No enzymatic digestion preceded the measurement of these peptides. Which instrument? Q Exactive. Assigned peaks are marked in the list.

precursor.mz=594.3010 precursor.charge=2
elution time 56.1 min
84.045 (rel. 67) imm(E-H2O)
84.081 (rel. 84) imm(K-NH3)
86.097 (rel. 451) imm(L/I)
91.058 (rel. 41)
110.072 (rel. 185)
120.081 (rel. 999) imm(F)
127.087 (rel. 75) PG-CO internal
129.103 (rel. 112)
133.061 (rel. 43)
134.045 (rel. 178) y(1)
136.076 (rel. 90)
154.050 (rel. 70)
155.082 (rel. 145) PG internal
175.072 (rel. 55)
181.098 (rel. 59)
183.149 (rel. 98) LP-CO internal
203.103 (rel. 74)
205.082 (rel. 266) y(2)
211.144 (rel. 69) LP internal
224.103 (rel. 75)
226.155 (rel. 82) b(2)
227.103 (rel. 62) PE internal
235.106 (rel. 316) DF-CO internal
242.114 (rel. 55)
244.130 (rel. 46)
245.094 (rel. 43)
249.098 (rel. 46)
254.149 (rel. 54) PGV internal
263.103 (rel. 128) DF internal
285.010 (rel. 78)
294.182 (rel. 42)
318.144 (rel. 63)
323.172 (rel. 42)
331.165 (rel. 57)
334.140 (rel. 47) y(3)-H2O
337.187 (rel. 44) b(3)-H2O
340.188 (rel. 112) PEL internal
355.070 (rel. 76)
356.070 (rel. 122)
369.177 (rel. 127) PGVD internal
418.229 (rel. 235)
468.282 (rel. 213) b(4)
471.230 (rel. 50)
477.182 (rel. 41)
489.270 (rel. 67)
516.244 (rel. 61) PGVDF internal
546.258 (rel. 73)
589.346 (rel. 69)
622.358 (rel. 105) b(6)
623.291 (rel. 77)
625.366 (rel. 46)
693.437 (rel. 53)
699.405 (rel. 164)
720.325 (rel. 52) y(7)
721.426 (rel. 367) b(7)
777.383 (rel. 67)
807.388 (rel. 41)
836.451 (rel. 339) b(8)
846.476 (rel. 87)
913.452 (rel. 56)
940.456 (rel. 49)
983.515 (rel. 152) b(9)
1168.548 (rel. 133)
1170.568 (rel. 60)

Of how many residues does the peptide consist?
11 residues long.

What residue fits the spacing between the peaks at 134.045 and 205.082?
Here the gap is 71.037, a match for alanine (A) with its residue mass of 71.037.

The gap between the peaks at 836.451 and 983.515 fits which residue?
It works out to 147.064, which fits phenylalanine (F) (residue mass 147.068).

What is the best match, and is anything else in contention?
KPELPGVDFAD (0.99)

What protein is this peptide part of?
Ameloblastin (AMBN, Q9NP70), residues 175 to 185.